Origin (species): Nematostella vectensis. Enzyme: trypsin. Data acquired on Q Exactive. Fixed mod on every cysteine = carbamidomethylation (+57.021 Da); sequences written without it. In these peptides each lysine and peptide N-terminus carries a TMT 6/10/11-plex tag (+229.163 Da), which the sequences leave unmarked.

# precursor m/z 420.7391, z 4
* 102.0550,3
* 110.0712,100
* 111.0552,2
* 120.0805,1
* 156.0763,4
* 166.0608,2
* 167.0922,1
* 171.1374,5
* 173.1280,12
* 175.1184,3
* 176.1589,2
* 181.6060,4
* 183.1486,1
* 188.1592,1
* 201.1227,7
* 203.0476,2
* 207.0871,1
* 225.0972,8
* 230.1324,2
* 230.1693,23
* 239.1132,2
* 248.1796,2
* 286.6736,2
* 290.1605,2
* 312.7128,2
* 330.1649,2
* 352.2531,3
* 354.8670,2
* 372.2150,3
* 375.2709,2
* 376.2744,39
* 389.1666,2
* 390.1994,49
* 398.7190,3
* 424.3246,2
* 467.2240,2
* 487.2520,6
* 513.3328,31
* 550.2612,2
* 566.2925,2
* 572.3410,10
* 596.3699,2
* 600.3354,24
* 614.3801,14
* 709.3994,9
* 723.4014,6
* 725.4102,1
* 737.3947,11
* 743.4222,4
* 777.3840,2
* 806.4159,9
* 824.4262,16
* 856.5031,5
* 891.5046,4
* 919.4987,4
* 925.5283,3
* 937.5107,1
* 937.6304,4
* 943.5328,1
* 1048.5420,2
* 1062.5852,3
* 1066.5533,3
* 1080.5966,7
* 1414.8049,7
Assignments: {"376.2744": "y1", "513.3328": "y2", "614.3801": "y3", "743.4222": "y4", "372.2150": "y4 2+", "856.5031": "y5", "943.5328": "y6", "1080.5966": "y7", "390.1994": "b1", "487.2520": "b2", "600.3354": "b3", "737.3947": "b4", "824.4262": "b5", "937.5107": "b6", "1066.5533": "b7", "596.3699": "y3-H2O", "725.4102": "y4-H2O", "925.5283": "y6-H2O", "1062.5852": "y7-H2O", "806.4159": "b5-H2O", "919.4987": "b6-H2O", "1048.5420": "b7-H2O", "572.3410": "a3", "709.3994": "a4", "173.1280": "internal-SL-CO", "201.1227": "internal-SL", "207.0871": "internal-HS-H2O", "225.0972": "internal-HS", "239.1132": "internal-TH", "330.1649": "internal-SLE", "467.2240": "internal-HSLE", "102.0550": "imm(E)", "110.0712": "imm(H)", "230.1693": "cleaved tag"}
Possible identities: {"CPLHSLETHK": "confident"}
Error: +2.5 ppm; Share of listed intensity explained: 84%; Bond coverage: 9 of 9; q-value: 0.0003; Source protein: Gametogenetin-binding protein 2 (NEMVEDRAFT_v1g12480, A7T0J4); Position in protein: 159-168; Organism: Nematostella vectensis; Precursor neutral mass: 1678.927 Da